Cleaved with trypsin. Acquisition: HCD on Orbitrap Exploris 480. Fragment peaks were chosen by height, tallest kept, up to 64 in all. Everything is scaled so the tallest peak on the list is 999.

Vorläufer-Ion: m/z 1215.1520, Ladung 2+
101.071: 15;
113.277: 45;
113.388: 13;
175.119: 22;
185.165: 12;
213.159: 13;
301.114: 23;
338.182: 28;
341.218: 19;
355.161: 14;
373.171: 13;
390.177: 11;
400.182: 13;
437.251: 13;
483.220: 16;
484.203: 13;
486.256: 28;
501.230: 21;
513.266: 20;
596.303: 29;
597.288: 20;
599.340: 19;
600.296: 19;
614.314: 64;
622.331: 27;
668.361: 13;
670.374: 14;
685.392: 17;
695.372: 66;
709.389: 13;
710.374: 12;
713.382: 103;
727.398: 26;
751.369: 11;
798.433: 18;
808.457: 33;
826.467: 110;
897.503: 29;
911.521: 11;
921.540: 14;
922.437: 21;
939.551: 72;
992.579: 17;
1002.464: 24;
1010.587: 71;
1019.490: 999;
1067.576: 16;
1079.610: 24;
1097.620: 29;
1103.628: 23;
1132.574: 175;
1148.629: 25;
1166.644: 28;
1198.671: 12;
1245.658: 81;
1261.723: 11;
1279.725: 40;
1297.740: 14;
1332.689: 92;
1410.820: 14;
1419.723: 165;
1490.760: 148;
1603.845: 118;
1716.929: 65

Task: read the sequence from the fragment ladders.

Precursor neutral mass is 2428.289 Da (m/z 1215.1520, charge state 2+).

y series read C-terminus first; origin at water plus a proton (19.018):
y1 175.119: +156.101 = R
y2 338.182: +163.063 = Y
y3 437.251: +99.069 = V
y5 622.331: +185.080 = a gap (could be A + N, or G + Q, in either order)
y6 751.369: +129.038 = E
y8 922.437: +171.068 = a gap (could be G + N, in either order)
y9 1019.490: +97.053 = P
y10 1132.574: +113.084 = L/I
y11 1245.658: +113.084 = L/I
y12 1332.689: +87.031 = S
y13 1419.723: +87.034 = S
y14 1490.760: +71.037 = A
y15 1603.845: +113.085 = L/I
y16 1716.929: +113.084 = L/I
How far from the last y ion to MH+? 712.37 = a gap (residues unknown)

b ladder, read from the N-terminal end, beginning with a proton (1.007):
b2 213.159: +212.152 = a gap (could be L/I + V, in either order)
b3 341.218: +128.059 = Q
b5 513.266: +172.048 = a gap (could be D + G, in either order)
b6 614.314: +101.048 = T
b7 713.382: +99.068 = V
b8 826.467: +113.085 = L/I
b9 939.551: +113.084 = L/I
b10 1010.587: +71.036 = A
b11 1097.620: +87.033 = S
b13 1297.740: +200.120 = a gap (could be L/I + S, or T + V, in either order)
b14 1410.820: +113.080 = L/I

Together the steps give <212.152>Q<172.048>TVLLASSLLP<171.068>E<185.080>VYR, with each open stretch written as its mass. Any L could be I.

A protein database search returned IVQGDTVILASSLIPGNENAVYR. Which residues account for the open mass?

IV accounts for the 212.152 gap (calc. 212.152).
GD accounts for the 172.048 gap (calc. 172.048).
GN accounts for the 171.068 gap (calc. 171.064).
NA accounts for the 185.080 gap (calc. 185.080).
Whole peptide: calculated 2428.296 Da, measured 2428.289.

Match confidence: 0.99
Ion assignments:
imm. Q	101.071
y1	175.119
a2	185.165
b2	213.159
int. QGD	301.114
y2	338.182
b3	341.218
int. GDTV	373.171
int. VQGD	400.182
y3	437.251
b5	513.266
b6-H2O	596.303
b6-NH3	597.288
b6	614.314
y5	622.331
a7	685.392
b7-H2O	695.372
b7	713.382
y6	751.369
b8-H2O	808.457
b8	826.467
b9-H2O	921.540
y8	922.437
b9	939.551
b10-H2O	992.579
y9-NH3	1002.464
b10	1010.587
y9	1019.490
b11-H2O	1079.610
b11	1097.620
y10	1132.574
b12-H2O	1166.644
y11	1245.658
b13-H2O	1279.725
b13	1297.740
y12	1332.689
b14	1410.820
y13	1419.723
y14	1490.760
y15	1603.845
y16	1716.929